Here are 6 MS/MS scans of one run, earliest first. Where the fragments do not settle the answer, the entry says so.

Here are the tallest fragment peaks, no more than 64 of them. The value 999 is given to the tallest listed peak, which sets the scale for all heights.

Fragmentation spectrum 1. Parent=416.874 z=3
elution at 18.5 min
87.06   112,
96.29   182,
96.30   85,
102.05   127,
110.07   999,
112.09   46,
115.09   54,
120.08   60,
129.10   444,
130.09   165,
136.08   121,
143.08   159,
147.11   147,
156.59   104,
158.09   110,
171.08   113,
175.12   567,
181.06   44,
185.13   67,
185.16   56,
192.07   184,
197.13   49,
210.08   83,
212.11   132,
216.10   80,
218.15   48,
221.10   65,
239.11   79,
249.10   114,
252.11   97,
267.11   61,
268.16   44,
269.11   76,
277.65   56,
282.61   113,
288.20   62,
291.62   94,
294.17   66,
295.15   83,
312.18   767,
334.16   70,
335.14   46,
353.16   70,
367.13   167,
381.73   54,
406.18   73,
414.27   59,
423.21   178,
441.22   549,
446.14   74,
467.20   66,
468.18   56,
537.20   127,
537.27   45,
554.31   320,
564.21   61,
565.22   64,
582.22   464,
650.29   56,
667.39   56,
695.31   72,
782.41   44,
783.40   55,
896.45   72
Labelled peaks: 175.12 y(1) | 312.18 y(2) | 156.59 y(2)^2 | 441.22 y(3) | 554.31 y(4) | 277.65 y(4)^2 | 667.39 y(5) | 782.41 y(6) | 896.45 y(7) | 216.10 b(2) | 353.16 b(3) | 467.20 b(4) | 582.22 b(5) | 291.62 b(5)^2 | 695.31 b(6) | 158.09 y(1)-NH3 | 294.17 y(2)-H2O | 295.15 y(2)-NH3 | 423.21 y(3)-H2O | 212.11 y(3)-H2O^2 | 537.27 y(4)-NH3 | 335.14 b(3)-H2O | 564.21 b(5)-H2O | 282.61 b(5)-H2O^2 | 87.06 a(1) | 221.10 int. TH-H2O | 239.11 int. TH | 249.10 int. EH-H2O | 252.11 int. HN | 267.11 int. EH | 367.13 int. HND | 468.18 int. THND | 102.05 imm E | 110.07 imm H | 112.09 imm R-NH3
Best match: (+57.02)-GTHNDLLEHR
Estimated confidence: favoured, 70%
Observed mass: 1247.600 Da

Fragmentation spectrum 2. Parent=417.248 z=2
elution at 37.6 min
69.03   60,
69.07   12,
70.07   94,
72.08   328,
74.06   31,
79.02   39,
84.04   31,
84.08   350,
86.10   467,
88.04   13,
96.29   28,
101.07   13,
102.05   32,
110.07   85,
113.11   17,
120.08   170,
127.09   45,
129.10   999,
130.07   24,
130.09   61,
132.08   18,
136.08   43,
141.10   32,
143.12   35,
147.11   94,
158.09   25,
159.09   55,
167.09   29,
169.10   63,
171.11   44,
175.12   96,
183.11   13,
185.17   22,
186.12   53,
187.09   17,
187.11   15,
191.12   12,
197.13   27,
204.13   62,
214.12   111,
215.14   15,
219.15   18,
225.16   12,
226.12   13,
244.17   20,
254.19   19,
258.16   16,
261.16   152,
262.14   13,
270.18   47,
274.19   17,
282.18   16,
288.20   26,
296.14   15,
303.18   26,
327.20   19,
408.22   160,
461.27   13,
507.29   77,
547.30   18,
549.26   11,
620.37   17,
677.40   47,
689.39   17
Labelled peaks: 147.11 y(1) | 204.13 y(2) | 261.16 y(3) | 408.22 y(4) | 507.29 y(5) | 620.37 y(6) | 677.40 y(7) | 214.12 b(2) | 327.20 b(3) | 130.09 y(1)-NH3 | 187.11 y(2)-NH3 | 129.10 a(1) | 186.12 a(2) | 143.12 int. GI-CO | 171.11 int. GI | 270.18 int. GIV | 72.08 imm V | 84.08 imm K-NH3 | 86.10 imm L/I | 120.08 imm F
Best match: (+57.02)-VGIVFGGK
Estimated confidence: probable, 90%
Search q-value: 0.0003
Organism: Escherichia coli
Observed mass: 832.481 Da
Stretches of unproven order: none

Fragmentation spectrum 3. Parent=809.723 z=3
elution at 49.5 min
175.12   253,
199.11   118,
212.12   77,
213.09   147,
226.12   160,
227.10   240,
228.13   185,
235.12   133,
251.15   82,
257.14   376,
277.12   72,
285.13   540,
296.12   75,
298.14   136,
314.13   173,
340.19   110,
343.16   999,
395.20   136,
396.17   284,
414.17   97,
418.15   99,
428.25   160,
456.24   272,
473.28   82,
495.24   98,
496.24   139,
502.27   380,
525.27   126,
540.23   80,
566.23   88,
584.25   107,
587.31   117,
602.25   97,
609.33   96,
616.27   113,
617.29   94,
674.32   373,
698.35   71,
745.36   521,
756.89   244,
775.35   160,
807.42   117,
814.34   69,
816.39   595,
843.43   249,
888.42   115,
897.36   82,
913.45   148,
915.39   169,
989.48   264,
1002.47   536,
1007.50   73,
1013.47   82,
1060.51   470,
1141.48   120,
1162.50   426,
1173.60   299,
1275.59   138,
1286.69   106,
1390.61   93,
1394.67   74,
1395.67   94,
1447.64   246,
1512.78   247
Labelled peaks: 175.12 y(1) | 395.20 y(3) | 775.35 y(6) | 989.48 y(8) | 495.24 y(8)^2 | 1060.51 y(9) | 1173.60 y(10) | 587.31 y(10)^2 | 1286.69 y(11) | 1512.78 y(13) | 756.89 y(13)^2 | 807.42 y(14)^2 | 913.45 y(16)^2 | 1007.50 y(18)^2 | 285.13 b(2) | 414.17 b(3) | 602.25 b(5) | 814.34 b(7) | 915.39 b(8) | 1141.48 b(10) | 396.17 b(3)-H2O | 584.25 b(5)-H2O | 897.36 b(8)-H2O | 257.14 a(2) | 296.12 int. TPD-H2O | 314.13 int. TPD | 340.19 int. PEI | 540.23 int. PDTPE
Best match: HFESTPDTPEIIATIH(+57.02)GEGYR
Estimated confidence: favoured, 65%
Other contenders: HFESTPDTPEIIATIHGE(+57.02)GYR - outside chance, 5%
Observed mass: 2426.147 Da

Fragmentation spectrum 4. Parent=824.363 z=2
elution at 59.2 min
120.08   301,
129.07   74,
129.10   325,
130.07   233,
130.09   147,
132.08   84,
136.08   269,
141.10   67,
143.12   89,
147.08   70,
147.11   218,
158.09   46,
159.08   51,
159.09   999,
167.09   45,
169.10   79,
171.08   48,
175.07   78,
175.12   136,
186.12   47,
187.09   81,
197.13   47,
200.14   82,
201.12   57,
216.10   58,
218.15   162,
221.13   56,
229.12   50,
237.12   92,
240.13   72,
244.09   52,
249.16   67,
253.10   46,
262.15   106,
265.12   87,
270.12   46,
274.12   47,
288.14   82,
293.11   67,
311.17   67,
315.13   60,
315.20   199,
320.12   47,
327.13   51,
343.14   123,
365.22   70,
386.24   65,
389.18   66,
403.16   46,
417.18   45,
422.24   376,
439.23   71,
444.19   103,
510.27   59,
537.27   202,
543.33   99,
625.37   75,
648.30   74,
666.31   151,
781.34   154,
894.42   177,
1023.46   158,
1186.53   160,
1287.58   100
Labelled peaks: 147.11 y(1) | 218.15 y(2) | 365.22 y(3) | 422.24 y(4) | 537.27 y(5) | 666.31 y(6) | 781.34 y(7) | 894.42 y(8) | 1023.46 y(9) | 1186.53 y(10) | 1287.58 y(11) | 175.07 b(2) | 129.10 y(1)-H2O | 130.09 y(1)-NH3 | 200.14 y(2)-H2O | 201.12 y(2)-NH3 | 648.30 y(6)-H2O | 343.14 b(3)-H2O | 444.19 b(4)-H2O | 147.08 a(2) | 229.12 int. LD | 237.12 int. TY-CO | 265.12 int. TY | 274.12 int. SW | 293.11 int. YE | 320.12 int. N(+0.98)GF | 120.08 imm F | 136.08 imm Y | 159.09 imm W
Best match: SSWTYELDEN(+0.98)GFAK
Estimated confidence: secure, 99%
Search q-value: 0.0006
Organism: Escherichia coli
Observed mass: 1646.711 Da
Stretches of unproven order: none

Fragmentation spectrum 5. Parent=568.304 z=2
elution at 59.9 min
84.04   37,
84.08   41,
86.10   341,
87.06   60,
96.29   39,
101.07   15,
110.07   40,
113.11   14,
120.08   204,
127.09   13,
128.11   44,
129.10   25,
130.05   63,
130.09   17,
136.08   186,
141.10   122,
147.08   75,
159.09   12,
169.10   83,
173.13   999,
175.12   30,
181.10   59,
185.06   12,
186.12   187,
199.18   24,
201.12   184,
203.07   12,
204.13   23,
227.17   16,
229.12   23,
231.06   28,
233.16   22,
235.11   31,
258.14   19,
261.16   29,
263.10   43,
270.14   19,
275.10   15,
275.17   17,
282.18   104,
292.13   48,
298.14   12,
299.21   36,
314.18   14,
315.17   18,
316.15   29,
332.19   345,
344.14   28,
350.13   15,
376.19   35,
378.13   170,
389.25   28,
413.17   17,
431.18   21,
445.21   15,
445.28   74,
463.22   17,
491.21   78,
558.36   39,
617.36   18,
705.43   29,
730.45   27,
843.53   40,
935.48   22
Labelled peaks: 147.08 y(1) | 332.19 y(2) | 445.28 y(3) | 558.36 y(4) | 705.43 y(5) | 935.48 y(7) | 201.12 b(2) | 316.15 b(3) | 431.18 b(4) | 130.05 y(1)-NH3 | 314.18 y(2)-H2O | 315.17 y(2)-NH3 | 298.14 b(3)-H2O | 413.17 b(4)-H2O | 173.13 a(2) | 199.18 int. LI-CO | 203.07 int. DD-CO | 227.17 int. LI | 229.12 int. LD | 231.06 int. DD | 233.16 int. FL-CO | 235.11 int. DF-CO | 261.16 int. FL | 263.10 int. DF | 299.21 int. IK(+57.02) | 344.14 int. LDD | 376.19 int. DFL | 378.13 int. DDF | 491.21 int. LDDF | 84.04 imm Q-NH3 | 86.10 imm L/I | 101.07 imm Q | 120.08 imm F
Best match: SLDDFLIK(+57.02)Q
Estimated confidence: favoured, 75%
Observed mass: 1134.593 Da

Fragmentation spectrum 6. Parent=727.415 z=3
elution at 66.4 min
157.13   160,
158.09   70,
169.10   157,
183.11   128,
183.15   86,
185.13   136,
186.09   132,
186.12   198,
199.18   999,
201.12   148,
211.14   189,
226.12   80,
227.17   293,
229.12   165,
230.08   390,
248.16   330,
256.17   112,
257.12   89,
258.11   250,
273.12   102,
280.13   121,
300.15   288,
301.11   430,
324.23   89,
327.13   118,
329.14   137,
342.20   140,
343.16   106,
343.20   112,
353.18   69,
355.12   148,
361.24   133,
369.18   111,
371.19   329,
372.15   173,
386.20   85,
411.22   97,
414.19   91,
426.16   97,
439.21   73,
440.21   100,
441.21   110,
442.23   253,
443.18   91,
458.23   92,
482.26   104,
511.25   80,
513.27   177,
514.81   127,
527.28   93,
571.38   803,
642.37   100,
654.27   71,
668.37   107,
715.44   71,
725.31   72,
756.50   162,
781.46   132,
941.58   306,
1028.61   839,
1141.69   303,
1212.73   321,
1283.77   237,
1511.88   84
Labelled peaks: 248.16 y(2) | 361.24 y(3) | 571.38 y(5) | 756.50 y(6) | 941.58 y(8) | 1028.61 y(9) | 514.81 y(9)^2 | 1141.69 y(10) | 1212.73 y(11) | 1283.77 y(12) | 1511.88 y(14) | 227.17 b(2) | 342.20 b(3) | 527.28 b(5) | 199.18 a(2) | 157.13 int. LA-CO | 158.09 int. NA-CO | 183.11 int. IS-H2O | 183.15 int. PL-CO | 185.13 int. LA | 186.09 int. NA | 201.12 int. IS | 211.14 int. PL | 229.12 int. LD | 230.08 int. DN | 256.17 int. LAA | 257.12 int. NAA | 258.11 int. AAD | 273.12 int. SGQ | 300.15 int. ADL | 301.11 int. DNA | 324.23 int. PLI | 329.14 int. AAAD | 343.16 int. LDN | 343.20 int. AAIS | 371.19 int. AADL | 372.15 int. DNAA | 386.20 int. ISGQ | 458.23 int. SGQK(+57.02)
Best match: LLDNAAADLAAISGQK(+57.02)PLITK
Estimated confidence: probable, 90%
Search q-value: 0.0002
Organism: Escherichia coli
Observed mass: 2179.223 Da
Stretches of unproven order: N4-A5, D8-L9, G14-Q15, P17-L18, T20-K21

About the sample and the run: Biological source: Escherichia coli. Enzymatic digestion was performed using trypsin. Run on Q Exactive, fragmented with HCD.